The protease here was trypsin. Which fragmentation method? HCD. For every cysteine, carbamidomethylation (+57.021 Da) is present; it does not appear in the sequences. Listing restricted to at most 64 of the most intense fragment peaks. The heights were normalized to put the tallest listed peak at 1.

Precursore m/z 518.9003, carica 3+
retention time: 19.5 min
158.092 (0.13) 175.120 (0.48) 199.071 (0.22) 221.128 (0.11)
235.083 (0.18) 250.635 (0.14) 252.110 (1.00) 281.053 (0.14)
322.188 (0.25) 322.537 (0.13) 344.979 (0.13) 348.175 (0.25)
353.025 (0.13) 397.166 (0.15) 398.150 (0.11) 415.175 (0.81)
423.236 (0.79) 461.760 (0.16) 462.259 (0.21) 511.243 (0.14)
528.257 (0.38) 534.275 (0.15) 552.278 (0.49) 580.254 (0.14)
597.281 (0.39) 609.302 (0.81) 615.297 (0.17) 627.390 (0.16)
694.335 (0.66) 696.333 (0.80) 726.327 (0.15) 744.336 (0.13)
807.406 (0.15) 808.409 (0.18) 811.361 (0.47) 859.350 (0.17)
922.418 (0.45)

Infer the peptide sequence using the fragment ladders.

The 3+ precursor ion, m/z 518.9003, has neutral mass 1553.679 Da.

With water plus a proton (19.018) as the starting point, the y ladder from the C-terminus reads:
y1 175.120: +156.102 = R
y2 322.188: +147.068 = F
y3 423.236: +101.048 = T
y4 552.278: +129.042 = E
y5 609.302: +57.024 = G
y6 696.333: +87.031 = S
y7 811.361: +115.028 = D
From the last y ion to the intact peptide (MH+): 743.33 = a gap, not read here

From the N-terminus, the b series, with one proton (1.007) as its origin:
b2 252.110: +251.103 = a gap, perhaps H + N
b3 415.175: +163.065 = Y
b4 528.257: +113.082 = L/I
b5 615.297: +87.040 = S
b6 744.336: +129.039 = E

Sequence with mass gaps: [251.103]YLSEDSGETFR. Any L could be I.

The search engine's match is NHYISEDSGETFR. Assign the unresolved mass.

NH weighs 251.102, for the gap of 251.103.
Its calculated mass is 1553.675 Da, and the precursor gives 1553.679.

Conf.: high, 99%
Peak labels: 158.09 -> y1-NH3; 175.12 -> y1; 235.08 -> b2-NH3; 252.11 -> b2; 322.19 -> y2; 397.17 -> b3-H2O; 398.15 -> b3-NH3; 415.18 -> b3; 423.24 -> y3; 528.26 -> b4; 534.28 -> y4-H2O; 552.28 -> y4; 597.28 -> b5-H2O; 609.30 -> y5; 615.30 -> b5; 696.33 -> y6; 726.33 -> b6-H2O; 744.34 -> b6; 811.36 -> y7